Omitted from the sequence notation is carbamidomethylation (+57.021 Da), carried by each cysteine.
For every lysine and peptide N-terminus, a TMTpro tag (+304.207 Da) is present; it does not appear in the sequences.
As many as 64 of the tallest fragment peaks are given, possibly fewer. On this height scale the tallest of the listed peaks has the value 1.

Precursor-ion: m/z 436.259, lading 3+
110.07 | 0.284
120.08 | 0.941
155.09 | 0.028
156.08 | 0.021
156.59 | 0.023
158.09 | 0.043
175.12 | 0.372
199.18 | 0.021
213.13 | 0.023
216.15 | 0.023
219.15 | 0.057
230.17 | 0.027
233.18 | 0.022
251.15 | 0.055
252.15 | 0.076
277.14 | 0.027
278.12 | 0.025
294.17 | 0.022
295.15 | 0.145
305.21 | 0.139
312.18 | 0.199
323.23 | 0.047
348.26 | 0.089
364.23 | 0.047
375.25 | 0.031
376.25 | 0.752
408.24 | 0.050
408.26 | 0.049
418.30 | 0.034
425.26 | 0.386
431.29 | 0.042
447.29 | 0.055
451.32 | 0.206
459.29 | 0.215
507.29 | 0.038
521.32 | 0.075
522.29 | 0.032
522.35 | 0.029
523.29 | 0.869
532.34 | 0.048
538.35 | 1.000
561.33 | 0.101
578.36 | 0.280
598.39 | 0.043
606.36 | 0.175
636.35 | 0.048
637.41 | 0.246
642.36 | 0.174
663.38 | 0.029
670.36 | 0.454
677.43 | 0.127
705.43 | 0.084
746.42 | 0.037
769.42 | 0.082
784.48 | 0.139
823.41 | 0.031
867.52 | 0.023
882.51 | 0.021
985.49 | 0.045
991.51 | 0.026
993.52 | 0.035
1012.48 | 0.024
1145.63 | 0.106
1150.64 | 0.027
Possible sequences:
1) AM[+15.9949]FVLLHR	99%
Modified residues: oxidation on M2
Chemical formula: C54[13C]7H100N14[15N]2O13S
Calculated mass: 1305.7552 Da
Share of listed intensity explained: 79%
Bond coverage: 7 of 7
Protein: Ryanodine receptor 2 (Ryr2, B0LPN4)
Residues: 2075-2082
Organism: Rattus norvegicus
Order not fixed by the main ion series: none
Fragment ions:
110.07 | 0.284 <immonium H>
120.08 | 0.941 <immonium F>
155.09 | 0.028 <none>
156.08 | 0.021 <none>
156.59 | 0.023 <y2++>
158.09 | 0.043 <y1-NH3>
175.12 | 0.372 <y1>
199.18 | 0.021 <none>
213.13 | 0.023 <y3++>
216.15 | 0.023 <none>
219.15 | 0.057 <none>
230.17 | 0.027 <none>
233.18 | 0.022 <none>
251.15 | 0.055 <internal LH>
252.15 | 0.076 <none>
277.14 | 0.027 <none>
278.12 | 0.025 <none>
294.17 | 0.022 <y2-H2O>
295.15 | 0.145 <y2-NH3>
305.21 | 0.139 <intact tag>
312.18 | 0.199 <y2>
323.23 | 0.047 <none>
348.26 | 0.089 <a1>
364.23 | 0.047 <internal LLH>
375.25 | 0.031 <none>
376.25 | 0.752 <b1>
408.24 | 0.050 <y3-NH3>
408.26 | 0.049 <none>
418.30 | 0.034 <none>
425.26 | 0.386 <y3>
431.29 | 0.042 <none>
447.29 | 0.055 <none>
451.32 | 0.206 <none>
459.29 | 0.215 <b2-CH4SO>
507.29 | 0.038 <none>
521.32 | 0.075 <y4-NH3>
522.29 | 0.032 <none>
522.35 | 0.029 <none>
523.29 | 0.869 <b2>
532.34 | 0.048 <none>
538.35 | 1.000 <y4>
561.33 | 0.101 <none>
578.36 | 0.280 <none>
598.39 | 0.043 <none>
606.36 | 0.175 <b3-CH4SO>
636.35 | 0.048 <none>
637.41 | 0.246 <y5>
642.36 | 0.174 <a3>
663.38 | 0.029 <none>
670.36 | 0.454 <b3>
677.43 | 0.127 <none>
705.43 | 0.084 <b4-CH4SO>
746.42 | 0.037 <none>
769.42 | 0.082 <b4>
784.48 | 0.139 <y6>
823.41 | 0.031 <none>
867.52 | 0.023 <y7-CH4SO>
882.51 | 0.021 <b5>
985.49 | 0.045 <none>
991.51 | 0.026 <none>
993.52 | 0.035 <none>
1012.48 | 0.024 <none>
1145.63 | 0.106 <none>
1150.64 | 0.027 <none>

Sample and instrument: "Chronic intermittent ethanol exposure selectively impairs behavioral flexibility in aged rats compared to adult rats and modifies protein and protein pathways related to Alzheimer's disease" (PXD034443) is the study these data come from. In terms of species, the sample is from Rattus norvegicus. The sample: material: hippocampus; time: aged (70 weeks old at start); tmt mix: ethanol gavage and water gavage rats; fraction: 16. The proteins had been digested by trypsin. Tandem mass spectra were obtained on Q Exactive HF.